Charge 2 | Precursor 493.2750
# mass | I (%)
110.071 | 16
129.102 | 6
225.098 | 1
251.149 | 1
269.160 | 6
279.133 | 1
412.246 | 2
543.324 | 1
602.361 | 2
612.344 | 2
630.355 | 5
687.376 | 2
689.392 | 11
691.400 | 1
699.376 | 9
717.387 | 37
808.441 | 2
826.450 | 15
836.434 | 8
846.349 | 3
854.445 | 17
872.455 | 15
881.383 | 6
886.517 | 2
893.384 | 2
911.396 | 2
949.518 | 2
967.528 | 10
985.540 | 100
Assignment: RAITTSSHL (very high)
PTMs: none
Chemical formula: C41H72N14O14
Theoretical neutral mass: 984.5352 Da
Precursor error: +0.2 ppm
Matched intensity: 80%
Backbone bonds with an ion: 4 of 8
Source protein: Zinc finger protein 562 (ZNF562, Q6V9R5)
Position in protein: 239-247
Precursor neutral mass: 984.535 Da
Order not shown by the fragments: R1-T5
Fragment assignments:
immonium H	110.071
y2-H2O	251.149
y2	269.160
b5	543.324
a6	602.361
b6-H2O	612.344
b6	630.355
a7	689.392
b7-H2O	699.376
b7	717.387
a8	826.450
b8-H2O	836.434
b8	854.445
precursor	985.540

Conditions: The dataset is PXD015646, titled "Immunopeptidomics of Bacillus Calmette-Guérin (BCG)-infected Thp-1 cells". The sample: organism: Homo sapiens infected with Mycobacterium bovis BCG; strain: THP-1; material: macrophage-like cells (PMA-differentiated); treatment: infection with BCG-GFP; extract: HLA class I-bound peptides (W6/32 immunoprecipitation); fraction: pooled odd HPLC fractions. Keep in mind that nobody digested this sample with a protease before measuring it. MS instrument: Orbitrap Fusion Lumos.